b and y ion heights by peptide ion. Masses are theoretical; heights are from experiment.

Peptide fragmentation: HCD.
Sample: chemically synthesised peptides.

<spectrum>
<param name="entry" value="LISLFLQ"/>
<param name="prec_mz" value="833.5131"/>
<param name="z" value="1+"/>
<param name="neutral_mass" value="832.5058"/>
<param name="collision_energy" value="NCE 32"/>
<moz>147.076 227.175 260.160 314.207 407.229 427.292 520.313 574.360</moz>
<abundance>0.35 0.16 0.34 1.00 0.06 0.42 0.06 0.23</abundance>
<assignment>"y1" "b2" "y2" "b3" "y3" "b4" "y4" "b5"</assignment>
</spectrum>

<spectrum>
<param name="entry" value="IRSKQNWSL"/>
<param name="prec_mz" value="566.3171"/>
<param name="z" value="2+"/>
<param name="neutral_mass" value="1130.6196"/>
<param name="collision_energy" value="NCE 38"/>
<moz>132.102 219.134 270.192 307.193 357.224 364.214 405.213 457.254 485.319 500.770 509.775 613.378 727.421 913.500 1018.543</moz>
<abundance>0.22 0.31 0.23 0.05 0.12 0.15 0.07 0.18 0.29 0.09 0.20 0.41 1.00 0.09 0.10</abundance>
<assignment>"y1" "y2" "b2" "b5++" "b3" "b6++" "y3" "b7++" "b4" "b8++" "y8++" "b5" "b6" "b7" "y8"</assignment>
</spectrum>

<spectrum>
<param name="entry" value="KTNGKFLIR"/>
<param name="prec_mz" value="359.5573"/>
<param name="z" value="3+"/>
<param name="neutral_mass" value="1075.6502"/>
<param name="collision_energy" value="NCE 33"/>
<moz>175.119 230.150 288.203 338.729 344.193 367.240 401.214 401.287 424.261 474.785 529.309 548.355 676.450 733.472 847.515</moz>
<abundance>0.98 0.02 0.72 0.02 0.01 0.08 0.05 0.93 0.09 0.08 0.06 1.00 0.09 0.28 0.04</abundance>
<assignment>"y1" "b2" "y2" "y5++" "b3" "y6++" "b4" "y3" "y7++" "y8++" "b5" "y4" "y5" "y6" "y7"</assignment>
</spectrum>

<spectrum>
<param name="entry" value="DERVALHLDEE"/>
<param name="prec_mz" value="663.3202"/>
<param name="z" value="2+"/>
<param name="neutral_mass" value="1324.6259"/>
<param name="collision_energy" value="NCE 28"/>
<moz>148.060 245.077 277.103 392.130 401.178 411.217 467.759 500.246 505.214 525.272 541.285 571.283 589.794 605.807 642.273 684.367 755.357 821.426 826.394 925.463 934.510 1049.537</moz>
<abundance>0.07 0.10 0.07 0.06 0.03 0.73 0.42 0.03 0.09 1.00 0.05 0.11 0.58 0.38 0.18 0.44 0.04 0.35 0.02 0.02 0.09 0.04</abundance>
<assignment>"y1" "b2" "y2" "y3" "b3" "b7++" "b8++" "b4" "y4" "b9++" "y9++" "b5" "b10++" "y10++" "y5" "b6" "y6" "b7" "y7" "y8" "b8" "b9"</assignment>
</spectrum>

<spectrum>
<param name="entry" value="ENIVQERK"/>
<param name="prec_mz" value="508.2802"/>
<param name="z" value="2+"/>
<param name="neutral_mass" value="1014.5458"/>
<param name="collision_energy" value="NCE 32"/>
<moz>147.113 244.093 303.214 330.195 357.177 386.737 432.257 443.759 560.315 659.383 772.468</moz>
<abundance>0.14 0.60 0.14 0.12 0.25 0.13 0.16 0.13 0.67 1.00 0.39</abundance>
<assignment>"y1" "b2" "y2" "y5++" "b3" "y6++" "y3" "y7++" "y4" "y5" "y6"</assignment>
</spectrum>

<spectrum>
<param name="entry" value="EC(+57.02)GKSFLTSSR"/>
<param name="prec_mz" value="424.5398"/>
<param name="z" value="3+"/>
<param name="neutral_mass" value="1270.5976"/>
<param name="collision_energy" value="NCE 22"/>
<moz>175.095 175.119 225.619 262.151 282.161 290.081 349.183 411.694 450.231 463.259 491.769 563.315 571.785 709.297 797.415 822.381</moz>
<abundance>0.01 0.01 0.13 0.05 0.05 0.03 0.37 0.02 1.00 0.02 0.24 0.14 0.08 0.03 0.03 0.01</abundance>
<assignment>"y3++" "y1" "y4++" "y2" "y5++" "b2" "y3" "b7++" "y4" "y8++" "y9++" "y5" "y10++" "b6" "y7" "b7"</assignment>
</spectrum>

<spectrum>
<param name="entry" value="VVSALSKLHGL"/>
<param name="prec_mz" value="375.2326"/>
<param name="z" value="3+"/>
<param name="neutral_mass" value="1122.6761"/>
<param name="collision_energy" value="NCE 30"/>
<moz>132.102 189.123 199.144 326.182 327.700 384.242 419.761 439.266 463.277 512.811 567.361 654.393 767.477 838.515 925.547</moz>
<abundance>0.05 0.14 0.23 0.65 0.12 0.39 0.30 0.22 0.57 0.16 0.23 1.00 0.56 0.20 0.16</abundance>
<assignment>"y1" "y2" "b2" "y3" "y6++" "y7++" "y8++" "y4" "y9++" "y10++" "y5" "y6" "y7" "y8" "y9"</assignment>
</spectrum>